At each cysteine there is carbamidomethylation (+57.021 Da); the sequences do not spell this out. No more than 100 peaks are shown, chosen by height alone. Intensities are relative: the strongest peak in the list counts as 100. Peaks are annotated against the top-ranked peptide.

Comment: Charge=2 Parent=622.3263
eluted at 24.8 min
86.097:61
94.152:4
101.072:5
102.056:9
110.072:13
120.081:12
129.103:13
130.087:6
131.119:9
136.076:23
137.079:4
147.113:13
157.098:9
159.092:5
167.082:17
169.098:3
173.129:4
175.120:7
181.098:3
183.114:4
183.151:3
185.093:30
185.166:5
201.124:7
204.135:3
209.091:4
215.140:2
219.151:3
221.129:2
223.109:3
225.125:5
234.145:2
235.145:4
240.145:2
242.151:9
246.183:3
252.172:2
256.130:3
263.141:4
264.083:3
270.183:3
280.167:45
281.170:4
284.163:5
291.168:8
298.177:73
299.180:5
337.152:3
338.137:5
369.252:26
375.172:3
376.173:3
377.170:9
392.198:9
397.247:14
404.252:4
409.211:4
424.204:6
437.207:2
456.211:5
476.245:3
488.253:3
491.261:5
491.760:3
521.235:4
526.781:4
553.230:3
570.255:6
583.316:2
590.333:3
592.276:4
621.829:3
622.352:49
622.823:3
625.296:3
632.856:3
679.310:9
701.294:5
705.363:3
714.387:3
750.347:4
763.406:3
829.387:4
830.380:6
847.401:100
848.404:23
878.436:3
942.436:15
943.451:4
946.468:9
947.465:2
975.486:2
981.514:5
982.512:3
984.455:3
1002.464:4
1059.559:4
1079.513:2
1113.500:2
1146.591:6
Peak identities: L/I immonium (86.097), E immonium (102.056), y1-18 (129.103), y1-17 (130.087), y1 (147.113), a2 (157.098), b2-18 (167.082), int. PA (169.098), int. SL-28 (173.129), int. SL-18 (183.114), b2 (185.093), int. SL (201.124), int. PAS (256.130), a3 (270.183), b3-18 (280.167), b3-18 isotope (281.170), b3 (298.177), b3 isotope (299.180), a4 (369.252), y3-17 (375.172), y3 (392.198), b4 (397.247), y8^2 (424.204), int. PASAE (456.211), y4 (521.235), int. PASAEN (570.255), y5 (592.276), y6 (679.310), y7 (750.347), y8-18 (829.387), y8-17 (830.380), y8 (847.401), y8 isotope (848.404), y9 (946.468), y9 isotope (947.465), y10 (1059.559), b11-18 (1079.513), y11 (1146.591)
Putative peptide: PSLVPASAENMK - almost certain, 99%
Modifications: none
Molecular formula: C53H90N14O18S
Mass error: +8.2 ppm
Intensity explained: 62%
Backbone bonds with an ion: 10 of 11
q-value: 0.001
Source protein: Inter-alpha-trypsin inhibitor heavy chain 4 (ITIH4, A0A3Q2H3F6)
Protein positions: 400-411
Protein's organism: Equus caballus

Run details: Taxon: Equus caballus. The study asks how the protein composition of airway mucus changes in equine asthma. Mucus was isolated from bronchoalveolar lavage fluid of healthy horses and of horses with mild to moderate or severe asthma, mostly in technical triplicate, and quantified by label-free proteomics. Recorded for this sample: material: airway mucus from bronchoalveolar lavage fluid; extract: Alcian Blue precipitated mucus pellet, FASP tryptic digest. Digestion was done with trypsin. Acquired on Q Exactive HF with HCD.